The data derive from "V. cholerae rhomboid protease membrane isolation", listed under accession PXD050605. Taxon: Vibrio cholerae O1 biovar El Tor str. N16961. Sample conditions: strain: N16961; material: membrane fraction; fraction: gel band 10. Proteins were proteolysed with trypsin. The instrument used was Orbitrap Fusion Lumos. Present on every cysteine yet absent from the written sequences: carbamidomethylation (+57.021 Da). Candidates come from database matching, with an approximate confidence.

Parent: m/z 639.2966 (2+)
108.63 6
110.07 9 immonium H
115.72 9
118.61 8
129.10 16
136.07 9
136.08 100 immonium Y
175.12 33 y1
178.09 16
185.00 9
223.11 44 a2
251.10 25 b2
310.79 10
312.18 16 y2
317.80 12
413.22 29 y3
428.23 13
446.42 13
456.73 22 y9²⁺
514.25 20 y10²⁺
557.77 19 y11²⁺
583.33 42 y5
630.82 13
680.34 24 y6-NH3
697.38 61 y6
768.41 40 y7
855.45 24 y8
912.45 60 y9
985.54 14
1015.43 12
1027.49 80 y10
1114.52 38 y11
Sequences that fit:
1) YSDGSANGLTHR (99%)
Mods: none | Theoretical neutral mass: 1276.5796 Da | Precursor mass error: -0.8 ppm | Explained intensity: 81% | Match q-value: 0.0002 | Protein match: Ribonucleoside-diphosphate reductase (VC_1256, Q9KSK0) | Observed mass: 1276.579 Da | Residues whose order the peaks leave open: G8-L9